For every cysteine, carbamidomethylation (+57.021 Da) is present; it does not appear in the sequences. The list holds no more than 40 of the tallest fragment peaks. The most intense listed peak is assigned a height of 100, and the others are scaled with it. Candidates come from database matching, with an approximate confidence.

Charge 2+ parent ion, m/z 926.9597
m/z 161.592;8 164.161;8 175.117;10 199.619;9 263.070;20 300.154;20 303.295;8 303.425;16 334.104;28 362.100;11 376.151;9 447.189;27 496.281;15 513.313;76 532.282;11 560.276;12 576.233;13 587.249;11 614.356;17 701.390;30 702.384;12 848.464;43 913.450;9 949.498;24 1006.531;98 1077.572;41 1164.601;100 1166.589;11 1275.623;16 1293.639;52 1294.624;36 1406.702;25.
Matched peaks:
m/z 175.117: y1 +R
m/z 513.313: y4 +PLQ
m/z 614.356: y5 +T
m/z 701.390: y6 +S
m/z 848.464: y7 +F
m/z 949.498: y8 +T
m/z 1006.531: y9 +G
m/z 1077.572: y10 +A
m/z 1164.601: y11 +S
m/z 1293.639: y12 +E
m/z 1406.702: y13 +L
m/z 300.154: b3 +IAD
m/z 447.189: b4 +M(ox)
m/z 560.276: b5 +L
m/z 496.281: y4-NH3
m/z 1275.623: y12-H2O
m/z 532.282: a5
m/z 263.070: internal DM(ox)
m/z 334.104: internal ADM(ox)
m/z 376.151: internal DM(ox)L
Call: IADM(ox)LESAGTFSTPLQR (0.99)
Chemical formula: C79H129N21O28S; Error: +0.6 ppm; Matched intensity: 81%; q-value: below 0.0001; Protein: P-type calcium transport ATPase (BATR1942_05620, A0ABN3ZBE9)

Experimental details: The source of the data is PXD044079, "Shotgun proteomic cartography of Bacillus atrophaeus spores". Sample species: Bacillus atrophaeus ATCC 9372. The sample: strain: ATCC 9372; material: spores; extract: SDS-PAGE single band, trypsin digest. Proteolysis: trypsin. Instrument used: Q Exactive HF.